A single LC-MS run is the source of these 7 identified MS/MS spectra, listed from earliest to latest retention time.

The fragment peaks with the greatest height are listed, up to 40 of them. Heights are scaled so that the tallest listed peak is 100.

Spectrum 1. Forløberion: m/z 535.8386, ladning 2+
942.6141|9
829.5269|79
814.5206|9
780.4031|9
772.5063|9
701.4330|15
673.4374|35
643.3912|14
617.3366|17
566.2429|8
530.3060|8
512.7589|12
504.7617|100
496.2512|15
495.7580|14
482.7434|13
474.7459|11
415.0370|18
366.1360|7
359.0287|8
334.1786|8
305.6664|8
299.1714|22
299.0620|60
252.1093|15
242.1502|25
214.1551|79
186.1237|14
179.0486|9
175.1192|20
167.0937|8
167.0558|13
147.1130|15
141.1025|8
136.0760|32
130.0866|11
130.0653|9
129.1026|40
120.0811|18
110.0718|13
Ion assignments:
129.1026 → y(1)-H2O
130.0866 → y(1)-NH3
147.1130 → y(1)
214.1551 → a(2)
242.1502 → b(2)
299.1714 → b(3)
673.4374 → y(6)
772.5063 → y(7)
829.5269 → y(8)
942.6141 → y(9)
Candidate peptides:
1. [+57.0215]-ALGVGLVTRK, 85%
2. none of these, 15%

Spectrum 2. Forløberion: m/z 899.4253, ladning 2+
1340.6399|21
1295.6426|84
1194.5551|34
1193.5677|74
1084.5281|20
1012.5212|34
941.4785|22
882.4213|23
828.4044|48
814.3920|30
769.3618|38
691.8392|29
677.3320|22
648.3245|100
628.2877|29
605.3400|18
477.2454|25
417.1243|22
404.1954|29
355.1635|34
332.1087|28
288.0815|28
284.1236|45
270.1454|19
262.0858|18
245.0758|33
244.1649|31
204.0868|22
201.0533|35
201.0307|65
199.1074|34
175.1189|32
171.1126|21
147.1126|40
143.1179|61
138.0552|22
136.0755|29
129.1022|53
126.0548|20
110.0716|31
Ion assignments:
129.1022 → y(1)-H2O
136.0755 → immonium Y
147.1126 → y(1)
171.1126 → a(2)
199.1074 → b(2)
769.3618 → y(6)
882.4213 → y(7)
1084.5281 → y(9)
1340.6399 → y(12)
Candidate peptides:
1. TPEEGAQTTIYC[+57.0215]AVEK isolated at M+1, 85%
2. none of these, 15%

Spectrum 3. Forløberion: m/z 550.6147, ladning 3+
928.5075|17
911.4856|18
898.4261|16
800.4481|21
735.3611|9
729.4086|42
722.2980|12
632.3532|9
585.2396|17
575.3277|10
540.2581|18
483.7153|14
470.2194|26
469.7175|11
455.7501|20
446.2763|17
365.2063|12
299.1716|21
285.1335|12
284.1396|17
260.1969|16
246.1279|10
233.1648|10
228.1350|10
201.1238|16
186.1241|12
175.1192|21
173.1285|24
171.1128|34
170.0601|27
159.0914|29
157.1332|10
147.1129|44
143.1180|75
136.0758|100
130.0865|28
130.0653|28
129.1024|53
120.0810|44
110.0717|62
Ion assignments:
110.0717 → immonium H
120.0810 → immonium F
129.1024 → y(1)-H2O
130.0865 → y(1)-NH3
136.0758 → immonium Y
147.1129 → y(1)
260.1969 → y(2)
285.1335 → b(2)
455.7501 → y(7)-NH3^2+
470.2194 → b(4)
483.7153 → b(8)^2+
540.2581 → b(9)^2+
585.2396 → b(5)
722.2980 → b(6)
Candidate peptides:
1. HFNADHPFIFYIK isolated at M+1, 99%

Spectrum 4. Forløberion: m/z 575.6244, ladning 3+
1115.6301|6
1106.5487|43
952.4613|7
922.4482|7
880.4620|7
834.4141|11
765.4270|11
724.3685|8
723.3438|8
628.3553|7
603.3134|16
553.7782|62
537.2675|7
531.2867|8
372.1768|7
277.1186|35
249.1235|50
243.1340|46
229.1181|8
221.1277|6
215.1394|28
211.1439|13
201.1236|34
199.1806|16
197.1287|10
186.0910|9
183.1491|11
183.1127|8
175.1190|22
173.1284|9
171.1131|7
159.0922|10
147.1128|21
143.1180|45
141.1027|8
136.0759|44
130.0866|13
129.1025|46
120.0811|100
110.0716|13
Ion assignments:
120.0811 → immonium F
129.1025 → y(1)-H2O
130.0866 → y(1)-NH3
136.0759 → immonium Y
147.1128 → y(1)
197.1287 → internal VP
201.1236 → y(2)-NH3
215.1394 → internal EI-CO
229.1181 → internal EV
243.1340 → internal EI
249.1235 → a(2)
277.1186 → b(2)
372.1768 → internal EIE
553.7782 → y(9)^2+
603.3134 → y(10)^2+
765.4270 → y(6)
1106.5487 → y(9)
Candidate peptides:
1. FEIEVPEDVREYAK isolated at M+1, 90%

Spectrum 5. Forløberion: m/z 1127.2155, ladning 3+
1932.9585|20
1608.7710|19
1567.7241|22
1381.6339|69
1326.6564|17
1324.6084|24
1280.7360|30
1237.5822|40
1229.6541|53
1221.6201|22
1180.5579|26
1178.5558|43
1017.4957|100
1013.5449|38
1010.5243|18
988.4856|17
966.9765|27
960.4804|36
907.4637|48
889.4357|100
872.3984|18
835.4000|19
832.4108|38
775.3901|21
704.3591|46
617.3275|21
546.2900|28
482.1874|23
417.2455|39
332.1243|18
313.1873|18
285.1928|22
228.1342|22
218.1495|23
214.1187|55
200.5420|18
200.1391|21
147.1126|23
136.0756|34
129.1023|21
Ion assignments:
129.1023 → y(1)-H2O
136.0756 → immonium Y
147.1126 → y(1)
200.1391 → y(2)-H2O
214.1187 → b(3)
218.1495 → y(2)
228.1342 → internal NL
285.1928 → a(4)
313.1873 → b(4)
417.2455 → y(4)
546.2900 → y(5)
617.3275 → y(6)
704.3591 → y(7)
775.3901 → y(8)
872.3984 → b(10)-NH3
889.4357 → y(10)
960.4804 → y(11)
988.4856 → b(11)
1017.4957 → y(12)
1180.5579 → y(13)
1237.5822 → y(14)
1324.6084 → y(15)
1381.6339 → y(16)
1608.7710 → y(18)
Candidate peptides:
1. AAAVSNNGFGVGEANLQGLNLGSGYGAGGASAEAQAK isolated at M+1, 95%

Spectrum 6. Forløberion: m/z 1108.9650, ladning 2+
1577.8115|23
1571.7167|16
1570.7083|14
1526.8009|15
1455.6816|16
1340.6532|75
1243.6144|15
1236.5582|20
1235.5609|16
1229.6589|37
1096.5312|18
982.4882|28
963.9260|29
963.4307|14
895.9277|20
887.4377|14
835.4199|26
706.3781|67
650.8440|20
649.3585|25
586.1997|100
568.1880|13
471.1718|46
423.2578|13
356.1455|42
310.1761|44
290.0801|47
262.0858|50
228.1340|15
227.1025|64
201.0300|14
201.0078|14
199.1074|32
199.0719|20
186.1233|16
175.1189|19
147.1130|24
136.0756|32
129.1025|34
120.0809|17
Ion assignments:
120.0809 → immonium F
129.1025 → y(1)-H2O
136.0756 → immonium Y
147.1130 → y(1)
199.1074 → internal EP-CO
227.1025 → internal EP
262.0858 → a(2)
290.0801 → b(2)
310.1761 → y(2)
356.1455 → internal EPE
423.2578 → y(3)
471.1718 → internal PEED
586.1997 → internal PEEDD
649.3585 → y(5)
706.3781 → y(6)
835.4199 → y(7)
963.4307 → y(16)^2+
963.9260 → y(16)^2+ iso1
982.4882 → y(8)
1096.5312 → y(9)
1340.6532 → y(11)
1455.6816 → y(12)
1570.7083 → y(13)
1571.7167 → y(13) iso1
Candidate peptides:
1. C[+57.0215]EPEEDDPFNFEGPEIYK isolated at M+2, 99%

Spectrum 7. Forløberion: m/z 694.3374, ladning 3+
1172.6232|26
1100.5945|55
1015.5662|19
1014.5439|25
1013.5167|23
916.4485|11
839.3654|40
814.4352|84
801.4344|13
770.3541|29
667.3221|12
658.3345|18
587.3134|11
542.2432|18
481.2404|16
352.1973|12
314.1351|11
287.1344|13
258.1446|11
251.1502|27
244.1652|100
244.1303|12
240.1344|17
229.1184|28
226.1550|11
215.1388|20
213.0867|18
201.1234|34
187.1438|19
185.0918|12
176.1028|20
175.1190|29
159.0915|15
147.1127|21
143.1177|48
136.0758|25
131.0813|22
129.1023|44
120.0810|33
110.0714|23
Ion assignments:
110.0714 → immonium H
129.1023 → y(1)-H2O
147.1127 → y(1)
159.0915 → immonium W
226.1550 → y(2)-H2O
244.1652 → y(2)
251.1502 → b(2)
314.1351 → internal PDT
352.1973 → b(3)
481.2404 → b(4)
542.2432 → internal PDTLD
667.3221 → b(5)
801.4344 → y(7)
839.3654 → b(7)
1013.5167 → y(9)
Candidate peptides:
1. IHTEWGDIDPDTLDIDPK isolated at M+1, 99%

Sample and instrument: The origin of the sample is Tenebrio molitor. The study profiles the proteomes of adult yellow mealworm gonads to follow reproductive ageing. Ovaries and testes were taken from one eclosion cohort at 1, 20 and 50 days after eclosion: newly emerged adults, peak oviposition and post-peak. Sample details: material: ovary; time: 1 days post-eclosion. Proteins were digested with trypsin. Spectra were acquired by HCD fragmentation; the instrument was Q Exactive HF.